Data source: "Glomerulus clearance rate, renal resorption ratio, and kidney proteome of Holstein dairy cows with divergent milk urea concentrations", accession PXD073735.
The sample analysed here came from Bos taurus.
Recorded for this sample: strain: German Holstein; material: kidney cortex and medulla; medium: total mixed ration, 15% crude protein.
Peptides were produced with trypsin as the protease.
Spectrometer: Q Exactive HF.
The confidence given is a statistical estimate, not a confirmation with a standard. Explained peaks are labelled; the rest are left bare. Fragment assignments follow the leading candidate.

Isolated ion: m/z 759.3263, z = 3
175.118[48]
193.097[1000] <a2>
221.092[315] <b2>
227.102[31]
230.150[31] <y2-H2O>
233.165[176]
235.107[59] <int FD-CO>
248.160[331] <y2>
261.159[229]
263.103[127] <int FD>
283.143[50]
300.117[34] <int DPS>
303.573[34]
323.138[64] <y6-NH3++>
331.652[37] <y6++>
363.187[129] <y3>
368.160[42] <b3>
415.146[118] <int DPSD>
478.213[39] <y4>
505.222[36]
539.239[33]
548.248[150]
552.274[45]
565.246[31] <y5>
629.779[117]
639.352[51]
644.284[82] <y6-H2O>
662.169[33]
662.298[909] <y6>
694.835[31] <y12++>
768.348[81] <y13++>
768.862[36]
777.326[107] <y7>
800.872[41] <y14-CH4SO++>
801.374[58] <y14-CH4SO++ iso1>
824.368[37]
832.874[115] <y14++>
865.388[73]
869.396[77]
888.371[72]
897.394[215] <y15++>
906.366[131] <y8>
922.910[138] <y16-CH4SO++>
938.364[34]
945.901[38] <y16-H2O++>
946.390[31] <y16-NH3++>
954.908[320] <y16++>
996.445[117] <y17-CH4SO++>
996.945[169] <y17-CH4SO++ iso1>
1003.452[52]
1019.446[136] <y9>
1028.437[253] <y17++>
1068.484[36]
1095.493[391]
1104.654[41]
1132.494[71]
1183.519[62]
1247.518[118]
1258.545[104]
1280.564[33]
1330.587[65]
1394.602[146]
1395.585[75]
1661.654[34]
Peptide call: GYFDEEM[+15.9949]NRVLEDPSDDTK, 99%
Modified residues: oxidation on M7
Precursor mass error: -0.7 ppm
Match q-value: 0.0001
Protein: Epiplakin 1 (EPPK1, A0A3Q1LMV9)
Order not shown by the fragments: G1-Y2, N8-V10, T18-K19